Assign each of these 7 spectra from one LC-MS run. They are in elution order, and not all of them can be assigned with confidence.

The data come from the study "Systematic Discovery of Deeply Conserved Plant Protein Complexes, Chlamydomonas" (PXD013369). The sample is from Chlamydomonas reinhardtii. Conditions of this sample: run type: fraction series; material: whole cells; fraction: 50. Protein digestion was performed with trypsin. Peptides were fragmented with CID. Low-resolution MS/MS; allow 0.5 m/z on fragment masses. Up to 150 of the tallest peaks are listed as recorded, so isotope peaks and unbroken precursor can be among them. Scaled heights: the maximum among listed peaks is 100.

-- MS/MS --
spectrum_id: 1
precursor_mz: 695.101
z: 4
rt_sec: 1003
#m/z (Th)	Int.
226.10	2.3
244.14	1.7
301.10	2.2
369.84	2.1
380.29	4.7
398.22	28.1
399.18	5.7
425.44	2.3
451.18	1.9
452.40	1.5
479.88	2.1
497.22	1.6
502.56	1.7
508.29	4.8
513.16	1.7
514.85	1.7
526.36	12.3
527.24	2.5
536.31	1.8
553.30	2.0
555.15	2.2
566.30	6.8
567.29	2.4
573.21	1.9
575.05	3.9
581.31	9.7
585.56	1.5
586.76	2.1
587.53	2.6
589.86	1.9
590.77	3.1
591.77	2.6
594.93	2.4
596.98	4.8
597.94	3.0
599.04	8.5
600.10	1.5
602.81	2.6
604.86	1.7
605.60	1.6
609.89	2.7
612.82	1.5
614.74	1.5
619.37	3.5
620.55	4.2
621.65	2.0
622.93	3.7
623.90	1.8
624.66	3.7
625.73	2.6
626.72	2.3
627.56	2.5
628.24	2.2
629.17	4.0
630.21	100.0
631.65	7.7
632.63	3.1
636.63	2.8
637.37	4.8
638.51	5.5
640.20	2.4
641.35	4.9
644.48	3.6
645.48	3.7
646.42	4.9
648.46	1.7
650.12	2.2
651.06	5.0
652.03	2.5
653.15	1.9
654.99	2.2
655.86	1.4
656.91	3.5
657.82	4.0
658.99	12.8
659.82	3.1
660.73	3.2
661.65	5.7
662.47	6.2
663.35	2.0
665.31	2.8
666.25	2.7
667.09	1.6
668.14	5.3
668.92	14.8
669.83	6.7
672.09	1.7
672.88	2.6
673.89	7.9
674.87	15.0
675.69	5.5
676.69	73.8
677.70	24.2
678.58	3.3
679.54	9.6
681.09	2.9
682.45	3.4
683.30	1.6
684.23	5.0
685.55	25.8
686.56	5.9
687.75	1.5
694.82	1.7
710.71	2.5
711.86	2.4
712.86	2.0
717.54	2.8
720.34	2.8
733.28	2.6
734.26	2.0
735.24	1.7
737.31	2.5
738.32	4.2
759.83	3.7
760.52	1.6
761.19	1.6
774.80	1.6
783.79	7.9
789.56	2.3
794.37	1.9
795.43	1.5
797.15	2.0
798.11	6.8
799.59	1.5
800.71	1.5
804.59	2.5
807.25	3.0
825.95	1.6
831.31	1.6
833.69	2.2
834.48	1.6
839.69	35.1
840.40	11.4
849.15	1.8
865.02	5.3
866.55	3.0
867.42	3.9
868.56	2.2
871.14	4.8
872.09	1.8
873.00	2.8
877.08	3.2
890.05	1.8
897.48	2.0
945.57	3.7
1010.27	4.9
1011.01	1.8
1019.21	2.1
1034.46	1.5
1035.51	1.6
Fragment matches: y6+ 641.35, y13++ 668.92, y17+++ 599.04, y4-H2O+ 398.22, b16++ or y24+++ 839.69, y4-H2O+ M+1 399.18
Best match: EEPAAKEEPAKEEPAATEEPKPTPAK isolated at M+3 (confidence 99%)
Observed mass: 2776.375 Da (M+3 peak)

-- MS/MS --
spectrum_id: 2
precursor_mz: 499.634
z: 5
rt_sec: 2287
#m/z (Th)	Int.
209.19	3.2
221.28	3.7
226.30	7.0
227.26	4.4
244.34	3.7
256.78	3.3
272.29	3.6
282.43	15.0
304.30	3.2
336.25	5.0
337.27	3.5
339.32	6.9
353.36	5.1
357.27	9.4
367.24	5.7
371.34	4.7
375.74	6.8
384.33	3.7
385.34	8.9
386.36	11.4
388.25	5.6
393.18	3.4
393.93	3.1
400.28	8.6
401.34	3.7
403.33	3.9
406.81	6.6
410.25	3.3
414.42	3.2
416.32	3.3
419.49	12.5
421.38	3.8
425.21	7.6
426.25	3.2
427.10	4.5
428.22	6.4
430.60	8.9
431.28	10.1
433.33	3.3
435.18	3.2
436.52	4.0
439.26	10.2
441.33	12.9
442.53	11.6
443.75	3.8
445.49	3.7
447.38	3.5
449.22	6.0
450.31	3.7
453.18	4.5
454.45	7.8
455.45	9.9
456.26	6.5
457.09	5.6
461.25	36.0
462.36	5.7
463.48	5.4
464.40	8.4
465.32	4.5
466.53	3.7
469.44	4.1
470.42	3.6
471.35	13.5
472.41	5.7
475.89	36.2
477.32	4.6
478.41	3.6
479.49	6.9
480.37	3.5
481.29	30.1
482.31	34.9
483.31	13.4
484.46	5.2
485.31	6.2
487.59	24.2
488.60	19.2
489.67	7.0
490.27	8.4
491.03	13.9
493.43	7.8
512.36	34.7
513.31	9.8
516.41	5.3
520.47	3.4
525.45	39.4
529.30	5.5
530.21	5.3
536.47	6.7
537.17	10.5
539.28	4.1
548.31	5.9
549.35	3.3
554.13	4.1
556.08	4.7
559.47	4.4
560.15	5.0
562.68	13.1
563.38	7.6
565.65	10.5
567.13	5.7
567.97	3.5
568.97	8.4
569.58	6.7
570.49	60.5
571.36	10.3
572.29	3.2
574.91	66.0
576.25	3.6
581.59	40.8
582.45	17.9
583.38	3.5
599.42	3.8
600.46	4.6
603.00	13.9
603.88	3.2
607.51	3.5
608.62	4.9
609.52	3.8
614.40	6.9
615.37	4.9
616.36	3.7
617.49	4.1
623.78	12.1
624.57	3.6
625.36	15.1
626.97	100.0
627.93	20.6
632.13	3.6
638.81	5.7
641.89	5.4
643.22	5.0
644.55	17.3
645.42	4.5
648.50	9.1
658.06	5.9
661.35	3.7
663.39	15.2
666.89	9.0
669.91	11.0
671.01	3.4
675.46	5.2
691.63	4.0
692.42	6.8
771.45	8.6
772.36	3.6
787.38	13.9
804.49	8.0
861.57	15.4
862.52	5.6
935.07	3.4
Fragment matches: y3+ +HER 441.33, y4+ +A 512.36, y5+ +L 625.36, y10++ 603.00, y11++ +Q 666.89, b5++ 282.43, b10++ 581.59, b15++ 861.57, b15+++ 574.91, b16+++ +F 623.78, b4-NH3+ 431.28, y4+ M+1 513.31
Best match: HRGPDWSGMHQFGNNFLAHER isolated at M+1 (confidence 98%)
Observed mass: 2493.134 Da (M+1 peak)

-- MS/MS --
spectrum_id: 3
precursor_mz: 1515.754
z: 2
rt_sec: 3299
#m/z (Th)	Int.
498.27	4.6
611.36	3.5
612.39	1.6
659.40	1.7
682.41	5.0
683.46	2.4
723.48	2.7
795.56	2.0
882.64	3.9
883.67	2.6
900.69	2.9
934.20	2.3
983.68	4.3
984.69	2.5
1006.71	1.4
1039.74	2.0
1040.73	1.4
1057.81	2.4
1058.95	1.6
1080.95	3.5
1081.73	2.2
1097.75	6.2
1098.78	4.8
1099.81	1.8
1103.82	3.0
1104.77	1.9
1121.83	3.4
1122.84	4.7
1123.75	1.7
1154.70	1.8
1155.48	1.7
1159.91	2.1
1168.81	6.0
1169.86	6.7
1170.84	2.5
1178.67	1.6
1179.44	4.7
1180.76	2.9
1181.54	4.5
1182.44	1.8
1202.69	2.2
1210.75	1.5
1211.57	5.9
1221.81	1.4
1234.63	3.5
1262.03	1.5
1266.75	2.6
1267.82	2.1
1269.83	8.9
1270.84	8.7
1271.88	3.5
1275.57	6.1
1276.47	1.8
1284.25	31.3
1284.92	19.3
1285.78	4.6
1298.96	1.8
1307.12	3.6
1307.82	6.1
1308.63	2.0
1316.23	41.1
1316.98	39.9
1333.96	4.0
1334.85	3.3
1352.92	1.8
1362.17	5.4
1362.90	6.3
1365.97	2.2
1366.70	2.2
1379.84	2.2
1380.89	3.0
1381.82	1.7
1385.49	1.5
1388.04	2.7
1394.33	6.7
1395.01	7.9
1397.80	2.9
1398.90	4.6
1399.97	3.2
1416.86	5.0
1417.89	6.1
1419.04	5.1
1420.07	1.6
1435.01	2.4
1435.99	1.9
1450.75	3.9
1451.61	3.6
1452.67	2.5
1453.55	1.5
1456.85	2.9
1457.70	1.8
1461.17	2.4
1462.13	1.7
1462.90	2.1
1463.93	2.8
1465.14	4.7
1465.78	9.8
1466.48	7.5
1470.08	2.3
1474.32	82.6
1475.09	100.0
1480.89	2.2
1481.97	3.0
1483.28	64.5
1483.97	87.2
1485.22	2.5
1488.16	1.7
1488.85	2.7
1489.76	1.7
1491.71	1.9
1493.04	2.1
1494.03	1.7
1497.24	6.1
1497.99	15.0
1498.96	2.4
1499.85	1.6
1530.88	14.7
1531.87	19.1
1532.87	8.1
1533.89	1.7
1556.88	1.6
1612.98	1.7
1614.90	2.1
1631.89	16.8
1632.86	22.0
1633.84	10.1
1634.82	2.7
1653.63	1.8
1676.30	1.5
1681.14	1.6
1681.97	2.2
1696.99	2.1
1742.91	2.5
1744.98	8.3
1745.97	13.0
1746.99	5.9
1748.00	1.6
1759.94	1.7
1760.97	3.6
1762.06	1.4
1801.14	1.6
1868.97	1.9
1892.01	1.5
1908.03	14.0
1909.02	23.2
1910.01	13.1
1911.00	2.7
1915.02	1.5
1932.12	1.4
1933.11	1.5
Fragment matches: y3+ +YC[Carbamidomethyl]R 498.27, y4+ +I 611.36, y5+ +A 682.41, y6+ +L 795.56, y7+ +S 882.64, y8+ +T 983.68, y10+ +AN[Deamidated] 1169.86, y12+ +FT 1417.89, y13+ +G 1475.09, y14+ +G 1531.87, y15+ +T 1632.86, y16+ +L 1745.97, y17+ +Y 1909.02, y23++ 1316.23, b10+ 1121.83, b11+ +Y 1284.92, b12+ +L 1397.80, y13-H2O+ 1456.85, y15-H2O+ 1614.90, b11-H2O+ 1266.75, b12-H2O+ 1379.84, b13-H2O+ 1480.89, y4+ M+1 612.39, y5+ M+1 683.46, y7+ M+1 883.67, y8+ M+1 984.69, y10+ M+1 1170.84, b11+ M+1 1285.78, y12+ M+1 1419.04, y14+ M+1 1532.87, y15+ M+1 1633.84, y16+ M+1 1746.99, y17+ M+1 1910.01
Best match: ELGVPIIM[Oxidation]HDYLTGGFTAN[Deamidated]TSLAIYC[Carbamidomethyl]R isolated at M+1 (confidence 85%); alternatively ELGVPIIM[Oxidation]HDYLTGGFTANTSLAIYC[Carbamidomethyl]R isolated at M+2 (confidence 5%)
Observed mass: 3029.493 Da (M+1 peak)

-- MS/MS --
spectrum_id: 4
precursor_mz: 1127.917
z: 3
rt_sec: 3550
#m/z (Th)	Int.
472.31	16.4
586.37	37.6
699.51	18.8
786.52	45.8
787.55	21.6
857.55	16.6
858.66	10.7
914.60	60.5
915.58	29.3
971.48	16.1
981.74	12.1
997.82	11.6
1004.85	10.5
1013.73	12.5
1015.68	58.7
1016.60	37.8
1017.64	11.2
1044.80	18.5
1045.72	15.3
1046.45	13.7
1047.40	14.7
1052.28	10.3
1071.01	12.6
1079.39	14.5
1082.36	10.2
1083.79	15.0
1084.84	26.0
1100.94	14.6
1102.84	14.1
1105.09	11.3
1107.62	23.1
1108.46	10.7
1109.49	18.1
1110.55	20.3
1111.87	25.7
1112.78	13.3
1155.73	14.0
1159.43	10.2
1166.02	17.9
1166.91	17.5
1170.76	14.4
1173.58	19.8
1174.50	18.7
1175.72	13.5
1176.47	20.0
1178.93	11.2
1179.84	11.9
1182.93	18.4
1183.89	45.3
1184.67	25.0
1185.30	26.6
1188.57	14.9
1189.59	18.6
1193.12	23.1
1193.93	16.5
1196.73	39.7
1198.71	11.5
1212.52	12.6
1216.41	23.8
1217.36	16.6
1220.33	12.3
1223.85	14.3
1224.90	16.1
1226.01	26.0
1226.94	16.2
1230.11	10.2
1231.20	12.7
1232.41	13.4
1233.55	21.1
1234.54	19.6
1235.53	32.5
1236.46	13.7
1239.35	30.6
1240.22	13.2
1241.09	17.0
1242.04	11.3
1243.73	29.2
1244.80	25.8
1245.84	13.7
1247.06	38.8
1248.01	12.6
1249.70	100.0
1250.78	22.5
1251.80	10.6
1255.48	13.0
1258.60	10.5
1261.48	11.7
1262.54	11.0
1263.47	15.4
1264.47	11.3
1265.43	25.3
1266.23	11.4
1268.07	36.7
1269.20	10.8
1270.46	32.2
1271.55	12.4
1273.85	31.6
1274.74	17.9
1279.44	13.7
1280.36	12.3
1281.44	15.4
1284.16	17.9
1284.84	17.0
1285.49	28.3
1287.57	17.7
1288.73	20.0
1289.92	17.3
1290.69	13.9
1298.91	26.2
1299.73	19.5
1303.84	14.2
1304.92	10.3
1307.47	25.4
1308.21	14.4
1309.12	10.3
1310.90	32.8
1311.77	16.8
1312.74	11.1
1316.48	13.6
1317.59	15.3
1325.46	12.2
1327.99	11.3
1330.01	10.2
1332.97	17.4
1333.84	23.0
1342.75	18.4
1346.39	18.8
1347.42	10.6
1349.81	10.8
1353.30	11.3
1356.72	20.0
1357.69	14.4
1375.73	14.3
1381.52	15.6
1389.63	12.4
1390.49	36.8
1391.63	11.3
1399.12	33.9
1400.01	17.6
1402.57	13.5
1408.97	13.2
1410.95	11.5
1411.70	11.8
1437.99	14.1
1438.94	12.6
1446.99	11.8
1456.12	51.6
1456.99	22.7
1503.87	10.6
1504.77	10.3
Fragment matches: y4+ 472.31, y5+ +N 586.37, y6+ +I 699.51, y7+ +S 786.52, y8+ +A 857.55, y9+ +G 914.60, y10+ +T 1015.68, y12+ +DI 1243.73, y13+ +L 1356.72, y14+ +F 1503.87, y23++ 1183.89, y26++ +PID 1346.39, b20++ 1013.73, b25++ 1263.47, b26++ +A 1298.91, b28++ +SI 1399.12, b29++ +N 1456.12, y7+ M+1 787.55, y8+ M+1 858.66, y9+ M+1 915.58, y12+ M+1 1244.80, y13+ M+1 1357.69, y14+ M+1 1504.77
Best match: VFN[Deamidated]GSGKPIDGGPPILAEQFLDITGASINPAER (confidence 75%)
Observed mass: 3380.729 Da

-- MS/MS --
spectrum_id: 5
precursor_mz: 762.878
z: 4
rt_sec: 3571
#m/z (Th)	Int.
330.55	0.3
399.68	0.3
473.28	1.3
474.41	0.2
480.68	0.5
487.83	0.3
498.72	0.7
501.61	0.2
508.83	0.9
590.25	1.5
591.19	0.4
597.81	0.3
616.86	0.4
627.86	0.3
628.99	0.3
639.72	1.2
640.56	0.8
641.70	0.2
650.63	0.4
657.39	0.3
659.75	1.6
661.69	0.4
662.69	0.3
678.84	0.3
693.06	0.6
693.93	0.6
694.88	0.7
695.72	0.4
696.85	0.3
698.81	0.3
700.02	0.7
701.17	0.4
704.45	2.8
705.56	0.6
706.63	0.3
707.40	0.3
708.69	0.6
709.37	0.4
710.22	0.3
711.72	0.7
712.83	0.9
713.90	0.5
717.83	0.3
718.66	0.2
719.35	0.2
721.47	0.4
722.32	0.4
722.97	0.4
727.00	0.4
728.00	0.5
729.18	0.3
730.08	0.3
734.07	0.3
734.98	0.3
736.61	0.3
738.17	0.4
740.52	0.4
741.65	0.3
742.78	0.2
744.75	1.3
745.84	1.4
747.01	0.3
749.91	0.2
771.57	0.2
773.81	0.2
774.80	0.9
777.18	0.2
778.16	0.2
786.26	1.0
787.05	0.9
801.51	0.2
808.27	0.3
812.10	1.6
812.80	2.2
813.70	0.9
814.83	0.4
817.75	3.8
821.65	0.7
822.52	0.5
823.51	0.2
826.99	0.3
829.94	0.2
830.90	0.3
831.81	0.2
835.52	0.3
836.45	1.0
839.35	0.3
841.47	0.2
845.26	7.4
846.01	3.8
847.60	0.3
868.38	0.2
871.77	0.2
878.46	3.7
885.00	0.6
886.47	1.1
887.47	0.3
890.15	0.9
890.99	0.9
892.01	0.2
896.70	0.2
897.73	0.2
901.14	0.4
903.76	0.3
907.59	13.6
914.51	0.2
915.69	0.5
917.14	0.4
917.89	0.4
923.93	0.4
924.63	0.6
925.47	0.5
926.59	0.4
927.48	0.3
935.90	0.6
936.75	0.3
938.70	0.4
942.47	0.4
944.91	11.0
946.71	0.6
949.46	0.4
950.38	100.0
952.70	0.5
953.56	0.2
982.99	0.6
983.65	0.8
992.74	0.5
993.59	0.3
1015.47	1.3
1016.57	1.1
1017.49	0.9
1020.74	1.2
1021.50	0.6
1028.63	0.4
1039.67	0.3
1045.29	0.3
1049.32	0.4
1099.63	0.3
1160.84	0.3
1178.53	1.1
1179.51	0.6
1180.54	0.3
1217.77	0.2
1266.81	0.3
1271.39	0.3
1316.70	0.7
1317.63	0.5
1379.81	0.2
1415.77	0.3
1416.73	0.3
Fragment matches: no assignments
Best match: TVESVVLDETKDVLLEVYAPWC[Carbamidomethyl]GHC[Carbamidomethyl]K isolated at M+1 (confidence 60%)
Observed mass: 3047.483 Da (M+1 peak)

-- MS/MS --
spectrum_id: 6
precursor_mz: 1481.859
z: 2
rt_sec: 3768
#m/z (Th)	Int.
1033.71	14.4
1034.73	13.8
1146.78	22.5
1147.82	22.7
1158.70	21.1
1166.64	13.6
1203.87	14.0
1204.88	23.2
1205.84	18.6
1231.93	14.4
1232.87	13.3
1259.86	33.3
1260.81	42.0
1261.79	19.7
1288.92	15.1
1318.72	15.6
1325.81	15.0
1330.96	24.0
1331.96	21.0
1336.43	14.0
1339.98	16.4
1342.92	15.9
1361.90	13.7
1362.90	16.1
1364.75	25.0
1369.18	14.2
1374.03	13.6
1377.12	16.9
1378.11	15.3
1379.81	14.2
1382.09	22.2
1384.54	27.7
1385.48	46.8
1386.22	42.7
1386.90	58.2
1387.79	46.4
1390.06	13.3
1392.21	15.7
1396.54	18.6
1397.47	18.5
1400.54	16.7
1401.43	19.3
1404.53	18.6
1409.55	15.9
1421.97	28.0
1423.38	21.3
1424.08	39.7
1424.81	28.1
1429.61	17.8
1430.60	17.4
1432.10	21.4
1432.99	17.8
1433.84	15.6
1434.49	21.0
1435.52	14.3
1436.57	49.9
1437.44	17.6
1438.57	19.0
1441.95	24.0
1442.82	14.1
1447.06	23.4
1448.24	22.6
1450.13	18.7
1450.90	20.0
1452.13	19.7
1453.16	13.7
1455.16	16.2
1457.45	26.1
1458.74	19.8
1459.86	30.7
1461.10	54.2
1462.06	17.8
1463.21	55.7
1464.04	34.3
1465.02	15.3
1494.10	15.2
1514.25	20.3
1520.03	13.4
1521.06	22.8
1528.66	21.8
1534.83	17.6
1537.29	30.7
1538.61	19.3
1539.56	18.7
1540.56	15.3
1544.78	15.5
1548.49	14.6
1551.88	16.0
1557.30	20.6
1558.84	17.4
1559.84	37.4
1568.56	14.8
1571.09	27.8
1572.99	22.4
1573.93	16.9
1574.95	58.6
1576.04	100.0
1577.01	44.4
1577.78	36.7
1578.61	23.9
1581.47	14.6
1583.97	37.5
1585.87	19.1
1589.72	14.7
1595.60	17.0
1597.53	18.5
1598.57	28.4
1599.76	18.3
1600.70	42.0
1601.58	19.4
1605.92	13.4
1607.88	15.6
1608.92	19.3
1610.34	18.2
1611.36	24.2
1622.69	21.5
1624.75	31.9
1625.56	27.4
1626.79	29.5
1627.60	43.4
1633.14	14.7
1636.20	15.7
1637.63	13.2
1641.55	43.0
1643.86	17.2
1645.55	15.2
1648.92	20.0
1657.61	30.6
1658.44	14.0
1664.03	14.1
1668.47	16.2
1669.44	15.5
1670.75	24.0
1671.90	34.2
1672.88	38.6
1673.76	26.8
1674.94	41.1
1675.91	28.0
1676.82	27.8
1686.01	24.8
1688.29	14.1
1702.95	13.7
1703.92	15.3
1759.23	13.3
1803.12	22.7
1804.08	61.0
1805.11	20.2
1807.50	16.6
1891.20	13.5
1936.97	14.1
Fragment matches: y11+ 1158.70, y13+ +VE 1386.90, b9+ 1033.71, b10+ +I 1146.78, b11+ +I 1259.86, b12+ +A 1330.96, b13+ +E 1459.86, b14+ +D 1574.95, b16+ +VE 1803.12, b13-H2O+ 1441.95, b12+ M+1 1331.96, y13+ M+1 1387.79, b13-H2O+ M+1 1442.82
Best match: VVQVQRPLLIIAEDVESEALATLIVNK isolated at M+2 (confidence 40%)
Observed mass: 2961.703 Da (M+2 peak)

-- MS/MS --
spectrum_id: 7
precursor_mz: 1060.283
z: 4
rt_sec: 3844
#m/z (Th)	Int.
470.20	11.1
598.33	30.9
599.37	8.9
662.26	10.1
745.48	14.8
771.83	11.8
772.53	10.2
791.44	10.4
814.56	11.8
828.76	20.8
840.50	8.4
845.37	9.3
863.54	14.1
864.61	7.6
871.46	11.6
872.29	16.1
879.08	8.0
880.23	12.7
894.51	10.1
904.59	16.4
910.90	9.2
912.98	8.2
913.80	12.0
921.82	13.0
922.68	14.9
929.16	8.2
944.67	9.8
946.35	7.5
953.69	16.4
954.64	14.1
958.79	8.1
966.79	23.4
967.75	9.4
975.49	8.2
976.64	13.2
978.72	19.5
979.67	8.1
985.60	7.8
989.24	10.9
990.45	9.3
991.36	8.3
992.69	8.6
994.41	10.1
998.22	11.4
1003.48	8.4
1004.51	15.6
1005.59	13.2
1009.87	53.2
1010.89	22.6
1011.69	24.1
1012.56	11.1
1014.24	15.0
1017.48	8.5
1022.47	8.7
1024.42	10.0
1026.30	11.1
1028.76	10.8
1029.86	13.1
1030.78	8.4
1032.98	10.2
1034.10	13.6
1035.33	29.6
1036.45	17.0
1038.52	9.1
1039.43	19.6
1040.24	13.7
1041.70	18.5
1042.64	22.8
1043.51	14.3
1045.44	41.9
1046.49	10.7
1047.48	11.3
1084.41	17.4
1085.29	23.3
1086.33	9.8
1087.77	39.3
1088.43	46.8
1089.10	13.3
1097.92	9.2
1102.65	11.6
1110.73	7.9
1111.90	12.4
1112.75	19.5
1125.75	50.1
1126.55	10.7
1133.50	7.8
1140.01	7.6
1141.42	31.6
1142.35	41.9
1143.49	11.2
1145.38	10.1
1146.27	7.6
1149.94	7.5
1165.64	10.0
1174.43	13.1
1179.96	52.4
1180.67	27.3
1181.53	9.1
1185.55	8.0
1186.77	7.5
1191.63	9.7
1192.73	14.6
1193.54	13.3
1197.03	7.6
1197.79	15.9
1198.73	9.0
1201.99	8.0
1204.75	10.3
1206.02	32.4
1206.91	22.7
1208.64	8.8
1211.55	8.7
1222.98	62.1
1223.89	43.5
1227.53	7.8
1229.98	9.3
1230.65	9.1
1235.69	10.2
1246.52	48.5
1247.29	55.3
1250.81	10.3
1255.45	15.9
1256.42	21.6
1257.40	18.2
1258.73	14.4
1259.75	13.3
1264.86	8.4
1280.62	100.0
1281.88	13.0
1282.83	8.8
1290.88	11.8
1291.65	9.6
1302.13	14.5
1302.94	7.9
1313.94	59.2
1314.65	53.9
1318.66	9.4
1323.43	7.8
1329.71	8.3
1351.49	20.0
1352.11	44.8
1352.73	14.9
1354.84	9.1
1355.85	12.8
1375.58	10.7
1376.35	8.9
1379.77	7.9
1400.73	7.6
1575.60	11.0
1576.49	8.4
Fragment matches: y27+++ 1009.87, y31+++ 1179.96, y32+++ +E 1222.98, y33+++ +A 1246.52, y35+++ +TT 1313.94, b8+ 863.54, b9+ +L 976.64, b10+ +A 1047.48, b16++ 929.16, b21++ 1197.79, b17++ or y18++ 978.72, y19++ or b18++ 1035.33, y10+ or y29+++ 1087.77, y21++ or b20++ 1141.42, b8+ M+1 864.61
Best match: IALTTAEYLAYEC[Carbamidomethyl]GYHVLVILTDMSSYADALREVSAAR isolated at M+2 (confidence 99%)
Observed mass: 4237.103 Da (M+2 peak)